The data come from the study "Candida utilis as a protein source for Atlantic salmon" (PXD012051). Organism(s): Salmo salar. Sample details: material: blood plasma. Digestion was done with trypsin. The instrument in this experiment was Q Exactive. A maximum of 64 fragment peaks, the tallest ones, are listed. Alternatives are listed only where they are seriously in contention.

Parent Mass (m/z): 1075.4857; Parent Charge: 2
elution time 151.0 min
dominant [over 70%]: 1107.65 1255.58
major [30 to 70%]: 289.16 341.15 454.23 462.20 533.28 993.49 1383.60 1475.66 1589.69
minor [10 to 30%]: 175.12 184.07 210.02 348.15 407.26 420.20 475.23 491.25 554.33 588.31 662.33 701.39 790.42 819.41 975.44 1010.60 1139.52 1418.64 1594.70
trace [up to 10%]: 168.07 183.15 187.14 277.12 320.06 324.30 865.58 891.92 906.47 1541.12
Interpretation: GGFEAVNGYFDSMLELMGGR
Reliability: very strong, 99%
Mods: none | Chemical formula: C94H140N24O30S2 | Calculated monoisotopic mass: 2148.9609 Da | Error: -1.9 ppm | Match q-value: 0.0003 | Neutral mass: 2148.957 Da | Stretches of unproven order: G1-A5, F10-D11, S12-L14
Annotation:
* 175.12 = y1
* 277.12 = int(FE)
* 289.16 = y3
* 348.15 = int(FEA)
* 420.20 = y4
* 462.20 = b5
* 533.28 = y5
* 662.33 = y6
* 993.49 = y9
* 1255.58 = y11
* 1418.64 = y12
* 1475.66 = y13
* 1589.69 = y14